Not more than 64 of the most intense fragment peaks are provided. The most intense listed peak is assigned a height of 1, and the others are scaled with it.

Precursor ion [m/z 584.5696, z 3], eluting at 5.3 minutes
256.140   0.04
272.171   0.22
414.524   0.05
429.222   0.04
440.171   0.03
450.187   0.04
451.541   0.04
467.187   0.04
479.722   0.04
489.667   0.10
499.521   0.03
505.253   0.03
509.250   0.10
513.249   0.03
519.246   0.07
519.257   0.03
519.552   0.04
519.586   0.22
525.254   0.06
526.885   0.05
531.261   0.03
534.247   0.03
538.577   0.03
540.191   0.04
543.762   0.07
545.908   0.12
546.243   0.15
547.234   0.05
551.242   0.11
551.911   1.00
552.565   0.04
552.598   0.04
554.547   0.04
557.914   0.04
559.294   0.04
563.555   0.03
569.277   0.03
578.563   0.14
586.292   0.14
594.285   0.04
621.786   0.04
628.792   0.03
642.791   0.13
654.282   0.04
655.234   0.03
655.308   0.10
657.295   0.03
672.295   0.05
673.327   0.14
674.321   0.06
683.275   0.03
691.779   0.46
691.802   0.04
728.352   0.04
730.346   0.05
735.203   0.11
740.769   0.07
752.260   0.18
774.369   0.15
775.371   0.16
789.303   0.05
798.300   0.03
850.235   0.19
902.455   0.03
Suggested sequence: RPSSSASTKDS[Phospho]ES[Phospho]PR, 99%
Chemical formula: C62H108N22O33P2 | Error: -3.1 ppm | Explained intensity: 58% | Protein: Sorbin and SH3 domain-containing protein 1 (SORBS1, Q9BX66) | Protein's organism: Homo sapiens
What each peak is:
272.171	y2+ +PR
735.203	y5+ +S[Phospho]ES[Phospho]
850.235	y6+ +D
489.667	y7++ +K
540.191	y8++ +T
798.300	y14++
586.292	b6+
673.327	b7+ +S
774.369	b8+ +T
902.455	b9+ +K
509.250	b10++ +D
740.769	b13++ +S[Phospho]ES[Phospho]
789.303	b14++ +P
752.260	y6-H3PO4+
655.308	b7-H2O+
543.762	b11-H3PO4++
691.779	b13-H3PO4++
551.911	precursor-H3PO4+++
578.563	precursor-H2O+++

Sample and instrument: The sample is from Homo sapiens. Digestion enzyme: trypsin. Measured on autoflex.